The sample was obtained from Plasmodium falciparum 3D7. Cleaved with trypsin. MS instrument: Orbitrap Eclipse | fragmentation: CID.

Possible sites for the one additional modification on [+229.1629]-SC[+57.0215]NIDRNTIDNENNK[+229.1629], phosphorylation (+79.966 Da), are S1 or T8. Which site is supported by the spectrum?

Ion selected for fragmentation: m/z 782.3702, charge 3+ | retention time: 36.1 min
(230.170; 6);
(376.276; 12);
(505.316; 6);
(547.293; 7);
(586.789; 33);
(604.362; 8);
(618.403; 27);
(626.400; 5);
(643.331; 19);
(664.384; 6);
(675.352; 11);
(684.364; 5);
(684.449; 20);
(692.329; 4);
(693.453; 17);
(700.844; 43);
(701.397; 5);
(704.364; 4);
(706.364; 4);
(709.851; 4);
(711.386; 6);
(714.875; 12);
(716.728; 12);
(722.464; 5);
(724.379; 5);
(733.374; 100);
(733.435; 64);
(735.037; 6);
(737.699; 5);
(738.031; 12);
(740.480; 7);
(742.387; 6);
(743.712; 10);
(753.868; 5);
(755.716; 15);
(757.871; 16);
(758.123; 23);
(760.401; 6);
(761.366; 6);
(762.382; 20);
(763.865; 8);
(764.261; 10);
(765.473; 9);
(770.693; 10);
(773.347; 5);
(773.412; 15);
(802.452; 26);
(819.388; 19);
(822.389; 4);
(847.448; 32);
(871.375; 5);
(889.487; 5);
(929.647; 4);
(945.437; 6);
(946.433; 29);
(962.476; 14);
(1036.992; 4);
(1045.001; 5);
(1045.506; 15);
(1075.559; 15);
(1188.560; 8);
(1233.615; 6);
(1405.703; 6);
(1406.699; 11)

Site: T8. Peptide: [+229.1629]-SC[+57.0215]NIDRNT[+79.9663]IDNENNK[+229.1629]. Evidence: b4 at 704.364, y10^2+ at 763.865 and b5 at 819.388. Fits T8. Does not fit S1.

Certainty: 99%
Fragment matches: tag ion = 230.170, y1 = 376.276, b8-H3PO4^2+ = 586.789, y3 = 604.362, b9-H3PO4^2+ = 643.331, b10-H3PO4^2+ = 700.844, b4 = 704.364, y10-H3PO4^2+ = 714.875, b11-H3PO4^2+ = 757.871, y10^2+ = 763.865, b5 = 819.388, b12-H3PO4^2+ = 822.389, y5 = 847.448, b12^2+ = 871.375, y6 = 962.476, y7 = 1075.559